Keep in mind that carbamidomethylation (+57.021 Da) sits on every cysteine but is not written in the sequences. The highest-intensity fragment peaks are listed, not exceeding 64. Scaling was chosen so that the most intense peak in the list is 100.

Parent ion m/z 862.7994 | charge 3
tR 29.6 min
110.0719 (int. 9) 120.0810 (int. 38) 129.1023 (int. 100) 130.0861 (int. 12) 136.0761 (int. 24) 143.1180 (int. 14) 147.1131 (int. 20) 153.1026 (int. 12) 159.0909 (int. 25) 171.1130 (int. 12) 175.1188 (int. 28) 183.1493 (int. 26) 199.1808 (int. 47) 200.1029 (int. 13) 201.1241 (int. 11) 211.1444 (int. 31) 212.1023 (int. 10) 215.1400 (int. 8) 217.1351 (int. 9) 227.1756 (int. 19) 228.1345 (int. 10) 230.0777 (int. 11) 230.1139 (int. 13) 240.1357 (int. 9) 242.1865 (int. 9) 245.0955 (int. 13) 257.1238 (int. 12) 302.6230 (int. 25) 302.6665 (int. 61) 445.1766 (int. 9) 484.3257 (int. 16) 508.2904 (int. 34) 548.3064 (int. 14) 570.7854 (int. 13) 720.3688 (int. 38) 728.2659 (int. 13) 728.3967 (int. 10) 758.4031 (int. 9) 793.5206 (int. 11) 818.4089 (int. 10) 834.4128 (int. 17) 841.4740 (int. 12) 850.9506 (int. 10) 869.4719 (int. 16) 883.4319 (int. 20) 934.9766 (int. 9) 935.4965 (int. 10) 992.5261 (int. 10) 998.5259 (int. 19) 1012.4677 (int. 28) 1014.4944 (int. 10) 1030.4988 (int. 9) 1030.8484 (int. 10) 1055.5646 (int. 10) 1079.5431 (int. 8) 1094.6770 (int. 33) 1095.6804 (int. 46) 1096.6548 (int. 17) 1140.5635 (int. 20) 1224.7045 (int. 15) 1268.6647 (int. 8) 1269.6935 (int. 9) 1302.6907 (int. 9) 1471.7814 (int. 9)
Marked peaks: 147.1131 [y1]; 548.3064 [y5]; 869.4719 [y8]; 1471.7814 [y14]; 935.4965 [y18++]; 227.1756 [b2]; 129.1023 [y1-H2O]; 130.0861 [y1-NH3]; 1268.6647 [b12-NH3]; 199.1808 [a2]; 110.0719 [immonium H]; 120.0810 [immonium F]
Candidates:
1. IINDNFGIVEGLMTTVHAITATQK	0.90
Molecular formula: C114H188N30O36S
Theoretical neutral mass: 2585.3523 Da
Matched intensity: 26%
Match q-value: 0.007
Observed mass: 2585.376 Da
Order taken from the database: N3-F6, G7-E10, G11-V16, H17-I19, T20-Q23

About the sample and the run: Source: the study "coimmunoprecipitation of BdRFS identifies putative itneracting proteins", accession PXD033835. The sample originates from Brachypodium distachyon. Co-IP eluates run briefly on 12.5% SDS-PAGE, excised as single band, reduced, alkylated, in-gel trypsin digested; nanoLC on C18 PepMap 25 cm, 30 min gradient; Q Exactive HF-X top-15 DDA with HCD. Digestion protease: trypsin. Fragmentation: HCD.